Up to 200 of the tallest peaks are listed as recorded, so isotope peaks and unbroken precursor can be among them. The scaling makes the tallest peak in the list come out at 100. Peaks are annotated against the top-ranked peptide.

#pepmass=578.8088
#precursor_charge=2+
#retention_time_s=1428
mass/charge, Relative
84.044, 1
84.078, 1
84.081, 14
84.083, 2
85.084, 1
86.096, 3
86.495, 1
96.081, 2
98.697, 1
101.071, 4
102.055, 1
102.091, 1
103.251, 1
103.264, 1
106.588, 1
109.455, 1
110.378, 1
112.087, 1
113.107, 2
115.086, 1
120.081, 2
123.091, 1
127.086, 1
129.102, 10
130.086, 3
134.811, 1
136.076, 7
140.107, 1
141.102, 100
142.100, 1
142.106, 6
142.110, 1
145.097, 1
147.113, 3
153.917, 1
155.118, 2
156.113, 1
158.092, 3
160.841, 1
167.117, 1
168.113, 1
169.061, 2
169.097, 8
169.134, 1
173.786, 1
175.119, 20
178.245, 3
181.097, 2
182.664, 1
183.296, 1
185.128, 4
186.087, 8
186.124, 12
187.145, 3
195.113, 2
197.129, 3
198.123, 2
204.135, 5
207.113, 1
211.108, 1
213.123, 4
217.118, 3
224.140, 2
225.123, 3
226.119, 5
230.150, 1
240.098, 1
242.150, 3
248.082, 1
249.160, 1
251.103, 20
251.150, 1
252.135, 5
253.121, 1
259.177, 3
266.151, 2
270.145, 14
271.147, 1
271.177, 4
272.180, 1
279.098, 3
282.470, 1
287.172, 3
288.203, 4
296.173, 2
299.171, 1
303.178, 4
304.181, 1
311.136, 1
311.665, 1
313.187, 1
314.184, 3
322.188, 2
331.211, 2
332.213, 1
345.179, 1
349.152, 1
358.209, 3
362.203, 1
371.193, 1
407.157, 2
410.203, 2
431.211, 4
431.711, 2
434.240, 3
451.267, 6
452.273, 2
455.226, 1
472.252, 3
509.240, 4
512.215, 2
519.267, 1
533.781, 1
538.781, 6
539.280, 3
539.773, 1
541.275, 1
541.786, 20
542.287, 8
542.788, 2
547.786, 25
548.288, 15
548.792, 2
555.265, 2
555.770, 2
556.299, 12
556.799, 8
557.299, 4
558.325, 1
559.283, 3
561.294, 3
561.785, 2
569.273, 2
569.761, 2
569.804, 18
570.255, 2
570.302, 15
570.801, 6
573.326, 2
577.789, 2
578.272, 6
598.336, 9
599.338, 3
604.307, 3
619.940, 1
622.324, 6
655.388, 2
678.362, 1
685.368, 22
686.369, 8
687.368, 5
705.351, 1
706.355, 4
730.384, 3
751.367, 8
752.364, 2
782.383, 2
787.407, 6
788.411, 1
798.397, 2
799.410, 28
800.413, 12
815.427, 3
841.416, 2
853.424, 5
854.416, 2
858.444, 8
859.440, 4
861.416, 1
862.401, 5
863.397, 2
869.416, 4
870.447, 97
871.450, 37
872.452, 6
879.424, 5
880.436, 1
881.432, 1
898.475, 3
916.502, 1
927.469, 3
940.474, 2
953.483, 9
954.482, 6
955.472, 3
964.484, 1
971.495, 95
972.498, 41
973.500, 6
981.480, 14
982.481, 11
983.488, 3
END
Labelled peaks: 175.119 -> y(1), 288.203 -> y(2), 451.267 -> y(3), 598.336 -> y(4), 685.368 -> y(5), 799.410 -> y(6), 870.447 -> y(7), 971.495 -> y(8), 287.172 -> b(2), 358.209 -> b(3), 472.252 -> b(4), 559.283 -> b(5), 706.355 -> b(6), 869.416 -> b(7), 158.092 -> y(1)-NH3, 271.177 -> y(2)-NH3, 434.240 -> y(3)-NH3, 782.383 -> y(6)-NH3, 853.424 -> y(7)-NH3, 953.483 -> y(8)-H2O, 270.145 -> b(2)-NH3, 455.226 -> b(4)-NH3, 541.275 -> b(5)-H2O, 964.484 -> b(8)-H2O, 259.177 -> a(2), 678.362 -> a(6), 841.416 -> a(7), 569.804 -> parent-H2O 2+, 186.087 -> int AN, 349.152 -> int NSF, 512.215 -> int NSFY, 86.096 -> imm. L/I, 112.087 -> imm. R-NH3, 120.081 -> imm. F, 136.076 -> imm. Y, 271.147 -> b(2)-NH3 isotope, 272.180 -> y(2)-NH3 isotope, 452.273 -> y(3) isotope, 570.302 -> parent-H2O 2+ isotope, 570.801 -> parent-H2O 2+ 2nd isotope, 599.338 -> y(4) isotope, 686.369 -> y(5) isotope, 687.368 -> y(5) 2nd isotope, 800.413 -> y(6) isotope, 871.450 -> y(7) isotope, 872.452 -> y(7) 2nd isotope, 954.482 -> y(8)-H2O isotope, 972.498 -> y(8) isotope, 973.500 -> y(8) 2nd isotope
Interpretation: K[Carbamidomethyl]TANSFYLR
Probability: 0.75
Next best: [Carbamidomethyl]-KTANSFYLR (prob. 0.15)
Neutral mass: 1155.603 Da

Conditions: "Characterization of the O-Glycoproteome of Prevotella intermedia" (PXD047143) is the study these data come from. The sample is from Prevotella intermedia ATCC 25611 = DSM 20706. Experimental condition: strain: ATCC 25611. Proteolysis: trypsin. Instrument = Orbitrap Fusion Lumos.